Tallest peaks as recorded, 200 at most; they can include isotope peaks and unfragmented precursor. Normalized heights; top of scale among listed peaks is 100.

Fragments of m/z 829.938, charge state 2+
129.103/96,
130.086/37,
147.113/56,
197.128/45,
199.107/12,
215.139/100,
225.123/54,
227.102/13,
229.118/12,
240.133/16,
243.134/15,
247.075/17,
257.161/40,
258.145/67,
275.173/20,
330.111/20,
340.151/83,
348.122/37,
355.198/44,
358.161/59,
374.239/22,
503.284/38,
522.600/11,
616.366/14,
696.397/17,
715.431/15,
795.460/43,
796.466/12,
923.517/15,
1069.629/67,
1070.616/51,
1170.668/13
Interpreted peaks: 215.139 -> a(2) | 129.103 -> y(1)-H2O | 340.151 -> b(3)-H2O | 258.145 -> y(2)-NH3 | 1069.629 -> y(9) | 358.161 -> b(3) | 147.113 -> y(1) | 225.123 -> b(2)-H2O | 355.198 -> int. PEK | 257.161 -> y(2)-H2O | 503.284 -> y(4) | 348.122 -> int. DMT | 130.086 -> y(1)-NH3 | 374.239 -> y(3) | 275.173 -> y(2) | 330.111 -> int. DMT-H2O | 696.397 -> int. PEKVIE | 247.075 -> int. DM | 243.134 -> b(2) | 715.431 -> y(6) | 616.366 -> y(5) | 1170.668 -> y(10) | 227.102 -> int. PE | 199.107 -> int. TP | 229.118 -> int. LD
Ranking: {"ELDMTPEKVIEVQK": 0.99}
PTMs: none
Explained intensity: 83%
Backbone bonds with an ion: 10 of 13
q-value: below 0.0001
Protein match: RNA polymerase sigma factor SigA (sigA, A0A2T7W450)
Residues: 316-329

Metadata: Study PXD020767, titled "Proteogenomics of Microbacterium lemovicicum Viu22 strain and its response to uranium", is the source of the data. The analysed material came from Microbacterium sp. LEw-1055. Protease: trypsin. Spectra from Q Exactive HF.